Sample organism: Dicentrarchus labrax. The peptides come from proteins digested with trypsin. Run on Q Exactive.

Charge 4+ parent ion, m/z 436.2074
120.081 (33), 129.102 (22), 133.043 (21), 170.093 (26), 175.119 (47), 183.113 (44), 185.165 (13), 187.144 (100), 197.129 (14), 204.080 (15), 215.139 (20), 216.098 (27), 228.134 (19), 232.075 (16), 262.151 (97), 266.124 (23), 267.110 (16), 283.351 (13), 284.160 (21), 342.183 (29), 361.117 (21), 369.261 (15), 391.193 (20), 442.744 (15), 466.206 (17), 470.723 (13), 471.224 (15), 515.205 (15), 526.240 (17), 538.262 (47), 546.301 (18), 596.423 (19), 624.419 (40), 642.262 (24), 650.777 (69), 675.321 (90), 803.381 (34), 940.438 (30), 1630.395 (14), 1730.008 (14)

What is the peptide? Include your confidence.
LNTIC(+57.02)AEHQHFESR (firm, 99%)

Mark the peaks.
120.081 (imm F); 133.043 (imm C(cam)); 175.119 (y1); 187.144 (internal TI-CO); 197.129 (internal TI-H2O); 204.080 (internal C(+57.02)A-CO); 215.139 (internal TI); 216.098 (internal NT); 228.134 (b2); 232.075 (internal C(+57.02)A); 262.151 (y2); 266.124 (internal HQ); 267.110 (internal EH); 361.117 (internal C(+57.02)AE); 391.193 (y3); 466.206 (internal AEHQ); 470.723 (y7++); 471.224 (y7++ 13C); 526.240 (y8-H2O++); 538.262 (y4); 642.262 (y10-NH3++); 650.777 (y10++); 675.321 (y5); 803.381 (y6); 940.438 (y7)

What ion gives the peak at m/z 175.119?
The signal at m/z 175.119 is annotated y1: the last residue (R), charge 1+.